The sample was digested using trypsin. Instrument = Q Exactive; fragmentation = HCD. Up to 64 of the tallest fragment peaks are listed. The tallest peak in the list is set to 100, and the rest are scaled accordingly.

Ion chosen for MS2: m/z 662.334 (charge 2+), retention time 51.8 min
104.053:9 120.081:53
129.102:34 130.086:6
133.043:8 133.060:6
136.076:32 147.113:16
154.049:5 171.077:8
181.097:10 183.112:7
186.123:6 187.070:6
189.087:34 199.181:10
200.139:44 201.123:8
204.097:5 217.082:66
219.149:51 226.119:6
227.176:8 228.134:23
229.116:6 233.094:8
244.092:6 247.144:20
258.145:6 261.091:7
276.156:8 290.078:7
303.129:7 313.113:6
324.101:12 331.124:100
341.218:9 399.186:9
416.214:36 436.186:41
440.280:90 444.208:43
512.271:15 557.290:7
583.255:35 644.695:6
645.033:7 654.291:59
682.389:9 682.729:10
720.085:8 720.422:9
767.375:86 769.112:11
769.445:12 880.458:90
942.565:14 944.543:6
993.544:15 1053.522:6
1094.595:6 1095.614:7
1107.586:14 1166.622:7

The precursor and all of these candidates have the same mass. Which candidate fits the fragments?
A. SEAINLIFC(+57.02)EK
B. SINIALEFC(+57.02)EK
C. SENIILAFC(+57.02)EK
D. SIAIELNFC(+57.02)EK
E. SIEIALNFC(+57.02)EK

C, that is, SENIILAFC(+57.02)EK. b and y ions matched in the spectrum: 6 for A, 5 for B, 13 for C, 5 for D and 5 for E.

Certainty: 0.99
Ions assigned: 120.081 immonium F; 129.102 y1-18; 130.086 y1-17; 133.043 immonium C(cam); 147.113 y1; 189.087 a2; 199.181 II-28 internal; 200.139 NI-28 internal; 217.082 b2; 227.176 II internal; 228.134 NI internal; 244.092 EN internal; 258.145 y2-18; 276.156 y2; 290.078 C(+57.02)E internal; 303.129 a3; 313.113 b3-18; 331.124 b3; 341.218 NII internal; 416.214 a4; 436.186 y3; 444.208 b4; 557.290 b5; 583.255 y4; 654.291 y5; 767.375 y6; 880.458 y7; 993.544 y8; 1107.586 y9